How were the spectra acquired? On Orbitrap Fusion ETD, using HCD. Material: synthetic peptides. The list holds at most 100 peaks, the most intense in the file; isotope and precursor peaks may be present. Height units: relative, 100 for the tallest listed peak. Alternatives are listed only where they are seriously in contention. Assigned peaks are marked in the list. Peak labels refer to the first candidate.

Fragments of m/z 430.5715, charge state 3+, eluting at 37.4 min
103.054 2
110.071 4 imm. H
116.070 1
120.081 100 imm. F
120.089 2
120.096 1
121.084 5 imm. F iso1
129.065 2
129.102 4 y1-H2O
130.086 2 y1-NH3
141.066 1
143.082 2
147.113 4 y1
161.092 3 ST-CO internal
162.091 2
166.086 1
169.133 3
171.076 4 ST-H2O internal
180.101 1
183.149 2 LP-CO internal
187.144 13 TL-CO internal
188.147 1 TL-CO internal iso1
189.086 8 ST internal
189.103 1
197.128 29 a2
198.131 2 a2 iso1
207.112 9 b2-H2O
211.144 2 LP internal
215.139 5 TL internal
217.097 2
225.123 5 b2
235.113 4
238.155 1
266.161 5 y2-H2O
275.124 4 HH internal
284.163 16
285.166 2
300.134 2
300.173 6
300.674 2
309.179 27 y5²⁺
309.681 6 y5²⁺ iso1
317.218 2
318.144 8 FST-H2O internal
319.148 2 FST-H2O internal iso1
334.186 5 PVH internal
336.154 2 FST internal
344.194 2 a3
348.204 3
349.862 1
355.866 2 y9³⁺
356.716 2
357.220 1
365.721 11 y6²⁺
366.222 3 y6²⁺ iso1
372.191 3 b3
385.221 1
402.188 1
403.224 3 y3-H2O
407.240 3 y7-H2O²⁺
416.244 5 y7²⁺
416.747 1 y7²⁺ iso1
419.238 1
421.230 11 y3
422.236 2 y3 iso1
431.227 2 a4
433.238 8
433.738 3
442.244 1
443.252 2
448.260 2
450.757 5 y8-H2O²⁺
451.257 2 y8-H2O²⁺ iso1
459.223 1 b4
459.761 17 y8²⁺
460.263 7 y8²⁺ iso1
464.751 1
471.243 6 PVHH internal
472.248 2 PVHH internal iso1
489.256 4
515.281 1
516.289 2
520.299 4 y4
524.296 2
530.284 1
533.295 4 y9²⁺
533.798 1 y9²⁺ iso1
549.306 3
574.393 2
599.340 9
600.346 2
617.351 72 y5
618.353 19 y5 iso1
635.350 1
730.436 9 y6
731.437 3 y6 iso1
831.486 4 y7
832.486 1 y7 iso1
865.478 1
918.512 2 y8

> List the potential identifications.
* (-17.03)-QLFSTLPVHHK | 0.99